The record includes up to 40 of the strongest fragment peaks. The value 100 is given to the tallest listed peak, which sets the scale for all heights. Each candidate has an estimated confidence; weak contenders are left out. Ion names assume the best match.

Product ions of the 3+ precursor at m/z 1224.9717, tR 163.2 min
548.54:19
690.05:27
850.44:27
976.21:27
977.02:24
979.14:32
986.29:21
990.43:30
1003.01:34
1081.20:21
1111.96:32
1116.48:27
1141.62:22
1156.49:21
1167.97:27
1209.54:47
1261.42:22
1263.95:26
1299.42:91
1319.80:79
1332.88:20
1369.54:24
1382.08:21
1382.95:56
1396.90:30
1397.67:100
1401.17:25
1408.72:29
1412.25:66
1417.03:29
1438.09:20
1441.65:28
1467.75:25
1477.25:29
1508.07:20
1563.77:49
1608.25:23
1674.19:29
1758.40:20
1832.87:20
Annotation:
y3: 548.54
y15 2+: 990.43
y24 2+: 1396.90
y31 2+: 1674.19
b32 2+: 1563.77
y17-H2O 2+: 1081.20
Sequence: (+42.01)-AAAAPNAGGSAPETAGSAEAPLQYSLLLQYLVGDK(+229.16) [0.60]; (+229.16)-YLPEDFM(+15.99)ESLK(+229.16)EDRTTLLYFYQQLR [0.10]
The evidence is split between these peptides.
Neutral mass: 3671.893 Da

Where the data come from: The material is from Homo sapiens. Experimental condition: fraction: 17. The enzyme used for digestion was trypsin. Tandem mass spectra were obtained on Orbitrap Fusion Lumos by means of CID fragmentation. MS2 resolution: low (0.5 m/z tolerance).